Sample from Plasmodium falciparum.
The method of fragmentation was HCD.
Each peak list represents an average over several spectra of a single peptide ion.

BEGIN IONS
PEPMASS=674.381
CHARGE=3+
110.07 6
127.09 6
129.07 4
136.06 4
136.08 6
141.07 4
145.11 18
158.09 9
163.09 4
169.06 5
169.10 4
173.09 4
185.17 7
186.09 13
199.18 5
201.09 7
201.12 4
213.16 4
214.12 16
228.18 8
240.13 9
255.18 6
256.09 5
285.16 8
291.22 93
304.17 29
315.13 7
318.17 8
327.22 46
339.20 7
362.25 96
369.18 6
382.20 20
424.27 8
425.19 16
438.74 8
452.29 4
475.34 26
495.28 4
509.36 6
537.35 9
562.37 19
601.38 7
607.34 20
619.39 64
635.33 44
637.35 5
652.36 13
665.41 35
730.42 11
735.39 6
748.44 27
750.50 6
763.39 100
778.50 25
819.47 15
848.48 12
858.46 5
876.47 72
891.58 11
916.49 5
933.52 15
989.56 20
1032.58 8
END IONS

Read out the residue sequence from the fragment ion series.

Charge 3+ and m/z 674.381 put the neutral mass of the precursor at 2020.121 Da.

Here is the y series, read from the C-terminus and starting from water plus a proton (19.018):
y1 291.22: +272.20 = K(+144.10)
y2 362.25: +71.03 = A
y3 475.34: +113.09 = L/I
y4 562.37: +87.03 = S
y5 619.39: +57.02 = G
y6 748.44: +129.05 = E
y7 819.47: +71.03 = A
y8 933.52: +114.05 = N
y9 1032.58: +99.06 = V
Last y ion to MH+: 988.55 = an open gap

b ions: N-terminus first, starting mass one proton (1.007):
b? 425.19: +424.18 = an open gap
b? 635.33: +210.14 = possibly L/I + P (order not shown)
b? 763.39: +128.06 = Q
b? 876.47: +113.08 = L/I
b? 989.56: +113.09 = L/I

So far the sequence reads <gap 424.18><gap 210.14>QLLVNAEGSLAK(itraq4), with masses in place of the unread parts. Mass does not tell L from I, so L stands for either.

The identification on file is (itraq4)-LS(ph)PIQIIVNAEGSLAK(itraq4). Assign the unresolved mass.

424.18 = (itraq4)-LS(ph) (calculated 424.184)
210.14 = PI (calculated 210.137)
Whole peptide: calculated 2020.121 Da, measured 2020.121.

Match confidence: very strong, 99%
Ions assigned: 291.22 -> y1; 362.25 -> y2; 475.34 -> y3; 562.37 -> y4; 619.39 -> y5; 748.44 -> y6; 819.47 -> y7; 933.52 -> y8; 1032.58 -> y9; 425.19 -> b2; 635.33 -> b4; 763.39 -> b5; 876.47 -> b6; 989.56 -> b7; 601.38 -> y5-H2O; 730.42 -> y6-H2O; 916.49 -> y8-NH3; 327.22 -> b2-H3PO4; 424.27 -> b3-H3PO4; 537.35 -> b4-H3PO4; 665.41 -> b5-H3PO4; 778.50 -> b6-H3PO4; 858.46 -> b6-H2O; 891.58 -> b7-H3PO4; 607.34 -> a4; 735.39 -> a5; 848.48 -> a6; 158.09 -> internal NA-CO; 173.09 -> internal AE-CO; 185.17 -> internal IV-CO; 186.09 -> internal NA; 201.09 -> internal AE; 201.12 -> internal SL; 213.16 -> internal IV; 214.12 -> internal VN; 285.16 -> internal VNA; 315.13 -> internal NAE; 339.20 -> internal PIQ; 452.29 -> internal PIQI; 145.11 -> intact tag